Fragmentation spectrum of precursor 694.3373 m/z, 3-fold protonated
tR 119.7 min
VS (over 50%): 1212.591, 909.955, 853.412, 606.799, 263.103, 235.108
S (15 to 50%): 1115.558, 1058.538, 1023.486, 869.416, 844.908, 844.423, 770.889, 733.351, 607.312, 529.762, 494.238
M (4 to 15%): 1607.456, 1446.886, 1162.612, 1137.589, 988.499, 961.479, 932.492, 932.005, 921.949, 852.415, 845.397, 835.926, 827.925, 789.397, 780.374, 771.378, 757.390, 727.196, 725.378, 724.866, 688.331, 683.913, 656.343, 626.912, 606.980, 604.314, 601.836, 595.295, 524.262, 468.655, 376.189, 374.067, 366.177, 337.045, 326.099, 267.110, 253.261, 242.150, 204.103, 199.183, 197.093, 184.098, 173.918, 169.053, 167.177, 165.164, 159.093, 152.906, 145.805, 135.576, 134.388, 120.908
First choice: DFIQEHVPGPK(succ)ESTHLF [fairly confident]
Mods: succinylation on K11 | Elemental formula: C95H137N23O30 | Matched intensity: 67% | Protein match: NADH-cytochrome b5 reductase 2 (MCR1, P36060) | Species: Saccharomyces cerevisiae | Precursor neutral mass: 2079.990 Da | Termini: one end was not made by the enzyme
Fragment matches: 235.108 is a2, 1212.591 is y10, 909.955 is y15 2+, 263.103 is b2, 606.799 is y10 2+, 853.412 is y14 2+, 869.416 is b7, 844.908 is y14-NH3 2+, 529.762 is y8 2+, 1023.486 is b9, 733.351 is y6, 494.238 is int. QEHV, 1115.558 is y9, 844.423 is y14-H2O 2+, 961.479 is y7, 366.177 is int. EHV, 789.397 is y13 2+, 604.314 is y5, 267.110 is int. EH, 656.343 is y11 2+, 376.189 is b3, 724.866 is y12 2+, 780.374 is y13-H2O 2+, 688.331 is precursor-H2O 3+, 242.150 is int. IQ

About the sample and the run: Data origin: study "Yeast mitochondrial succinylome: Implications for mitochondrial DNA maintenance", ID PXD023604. Source species: Saccharomyces cerevisiae. The study maps lysine succinylation of proteins in purified mitochondria of Saccharomyces cerevisiae. Mitoplasts from wild type and an LSC1 deletion strain (succinyl-CoA ligase subunit) were analysed in biological triplicates, with anti-succinyllysine enrichment and a protein background aliquot. Recorded for this sample: material: mitochondria (mitoplasts); genotype: wild type; extract: anti-succinyllysine enrichment. The peptides come from proteins digested with trypsin. MS2 spectra: HCD, acquired on LTQ Orbitrap Elite.